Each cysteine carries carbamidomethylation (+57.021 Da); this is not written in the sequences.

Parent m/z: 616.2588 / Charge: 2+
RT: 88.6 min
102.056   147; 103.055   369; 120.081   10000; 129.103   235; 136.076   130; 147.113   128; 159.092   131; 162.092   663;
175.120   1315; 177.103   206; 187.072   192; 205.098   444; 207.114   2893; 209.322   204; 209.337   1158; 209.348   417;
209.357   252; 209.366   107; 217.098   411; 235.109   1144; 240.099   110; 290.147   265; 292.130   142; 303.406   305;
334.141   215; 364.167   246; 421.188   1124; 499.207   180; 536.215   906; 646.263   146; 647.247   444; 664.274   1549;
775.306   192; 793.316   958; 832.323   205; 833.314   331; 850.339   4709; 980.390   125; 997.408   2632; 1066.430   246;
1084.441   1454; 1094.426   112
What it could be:
1. FSFGEQDMDR 0.99
Mods: none
Calculated mass: 1230.4975 Da
Precursor mass error: +4.5 ppm
Intensity explained: 88%
Backbone bonds with an ion: 9 of 9
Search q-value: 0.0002
Protein match: 2-oxoglutarate dehydrogenase, mitochondrial (Ogdh1, A8JNU6)
Observed mass: 1230.503 Da
Peptide ends: one end was not made by the enzyme
Interpreted peaks:
102.056   147 imm(E); 103.055   369 n/a; 120.081   10000 imm(F); 129.103   235 n/a; 136.076   130 n/a; 147.113   128 n/a; 159.092   131 n/a; 162.092   663 n/a;
175.120   1315 y1; 177.103   206 int. FG-CO; 187.072   192 int. GE; 205.098   444 int. FG; 207.114   2893 a2; 209.322   204 n/a; 209.337   1158 n/a; 209.348   417 n/a;
209.357   252 n/a; 209.366   107 n/a; 217.098   411 b2-H2O; 235.109   1144 b2; 240.099   110 n/a; 290.147   265 y2; 292.130   142 int. SFG; 303.406   305 n/a;
334.141   215 int. FGE; 364.167   246 b3-H2O; 421.188   1124 y3; 499.207   180 y8²⁺; 536.215   906 y4; 646.263   146 y5-H2O; 647.247   444 y5-NH3; 664.274   1549 y5;
775.306   192 y6-H2O; 793.316   958 y6; 832.323   205 y7-H2O; 833.314   331 y7-NH3; 850.339   4709 y7; 980.390   125 y8-NH3; 997.408   2632 y8; 1066.430   246 y9-H2O;
1084.441   1454 y9; 1094.426   112 n/a

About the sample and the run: Species sampled: Drosophila melanogaster. Larvae grown on holidic food with light or isotope-labelled serine; total larval proteins reduced, alkylated, trypsin-digested, desalted on C18; LC-MS/MS on Q Exactive HF. The protease here was trypsin. Frag. method: HCD.